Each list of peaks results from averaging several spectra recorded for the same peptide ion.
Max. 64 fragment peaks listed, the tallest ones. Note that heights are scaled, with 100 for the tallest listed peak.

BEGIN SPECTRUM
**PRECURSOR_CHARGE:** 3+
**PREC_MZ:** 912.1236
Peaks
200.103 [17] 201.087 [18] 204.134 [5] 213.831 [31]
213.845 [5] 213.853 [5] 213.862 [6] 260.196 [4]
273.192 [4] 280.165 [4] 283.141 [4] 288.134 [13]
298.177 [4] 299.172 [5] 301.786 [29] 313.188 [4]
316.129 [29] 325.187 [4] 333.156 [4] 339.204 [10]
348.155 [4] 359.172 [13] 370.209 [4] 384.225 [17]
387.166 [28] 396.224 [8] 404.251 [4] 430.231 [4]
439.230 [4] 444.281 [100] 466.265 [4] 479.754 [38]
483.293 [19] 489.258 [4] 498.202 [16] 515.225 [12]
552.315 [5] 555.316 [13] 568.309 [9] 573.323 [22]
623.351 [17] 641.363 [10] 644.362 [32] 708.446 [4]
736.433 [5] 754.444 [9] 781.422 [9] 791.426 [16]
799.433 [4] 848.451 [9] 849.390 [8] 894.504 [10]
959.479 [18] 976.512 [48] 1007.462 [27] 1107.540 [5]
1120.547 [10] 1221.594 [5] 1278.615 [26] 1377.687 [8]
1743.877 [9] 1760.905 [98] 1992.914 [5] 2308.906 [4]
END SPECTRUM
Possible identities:
#1 LSVPC(cam)SDSKAIAQVGTISANSDETVGK, 0.90
PTMs: carbamidomethylation on C5 | Calculated monoisotopic mass: 2733.3491 Da | Matched intensity: 26% | Order not shown by the fragments: L1-K9, A10-Q13, S18-A19, N20-E23, T24-V25, G26-K27
Peaks accounted for:
204.134	y2
299.172	int. AQV
313.188	int. IAQ
359.172	y7-18^2
384.225	int. AIAQ
404.251	y4
849.390	y8
1007.462	y10
1120.547	y11
1221.594	y12
1278.615	y13
1377.687	y14
1743.877	y18-17
1760.905	y18

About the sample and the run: The sample was sourced from Escherichia coli. Fragmented using HCD.